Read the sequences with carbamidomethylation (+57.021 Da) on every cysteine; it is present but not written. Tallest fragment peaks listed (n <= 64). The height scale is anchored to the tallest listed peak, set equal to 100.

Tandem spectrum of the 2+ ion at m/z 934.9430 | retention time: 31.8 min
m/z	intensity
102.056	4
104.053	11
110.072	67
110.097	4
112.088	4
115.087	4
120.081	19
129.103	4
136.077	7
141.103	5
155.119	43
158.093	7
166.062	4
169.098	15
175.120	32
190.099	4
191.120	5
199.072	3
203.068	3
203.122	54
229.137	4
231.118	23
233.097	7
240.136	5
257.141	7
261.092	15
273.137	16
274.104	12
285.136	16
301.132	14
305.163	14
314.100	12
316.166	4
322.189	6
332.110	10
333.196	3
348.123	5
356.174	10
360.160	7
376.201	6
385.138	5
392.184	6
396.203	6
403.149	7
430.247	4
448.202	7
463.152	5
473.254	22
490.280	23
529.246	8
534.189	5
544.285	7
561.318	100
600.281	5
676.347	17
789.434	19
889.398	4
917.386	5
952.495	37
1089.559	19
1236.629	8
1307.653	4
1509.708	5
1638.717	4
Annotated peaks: y1 +R 175.120, y2 +F 322.189, y4 +PA 490.280, y5 +A 561.318, y6 +D 676.347, y7 +L 789.434, y8 +Y 952.495, y9 +H 1089.559, y10 +F 1236.629, y11 +A 1307.653, y13 +SD 1509.708, b2 +VM 231.118, b3 +E 360.160, b8 917.386, y1-NH3 158.093, y2-NH3 305.163, y3-NH3 376.201, y4-NH3 473.254, y5-NH3 544.285, a2 203.122, a8 889.398, internal-AP-CO 141.103, internal-AP 169.098, internal-SD 203.068, internal-ME-CO 233.097, internal-APA 240.136, internal-FH-CO 257.141, internal-ME 261.092, internal-HY-CO 273.137, internal-SDA 274.104, internal-FH 285.136, internal-HY 301.132, internal-ESD-H2O 314.100, internal-PAF 316.166, internal-ESD 332.110, internal-MES 348.123, internal-AFH 356.174, internal-YLD 392.184, internal-ESDA 403.149, internal-FHY 448.202, internal-MESD 463.152, internal-HYLD 529.246, immonium E 102.056, immonium M 104.053, immonium H 110.072, immonium R-NH3 112.088, immonium F 120.081, immonium Y 136.077
Top hit: VMESDAFHYLDAPAFR
ID confidence: near certain, 99%
Calculated monoisotopic mass: 1867.8563 Da
Intensity explained: 87%
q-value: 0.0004
Residues the ladder does not order: V1-M2, S4-D5, P13-A14

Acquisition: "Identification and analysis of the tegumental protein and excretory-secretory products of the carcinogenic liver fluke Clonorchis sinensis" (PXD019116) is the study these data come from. The study's record names Rattus norvegicus and Clonorchis sinensis. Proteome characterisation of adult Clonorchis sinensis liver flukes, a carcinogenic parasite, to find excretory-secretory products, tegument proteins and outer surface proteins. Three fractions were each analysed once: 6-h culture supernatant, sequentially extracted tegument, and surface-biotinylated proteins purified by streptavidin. Recorded for this sample: time: adult stage. Cleavage enzyme: trypsin. Spectra from LTQ Orbitrap Elite.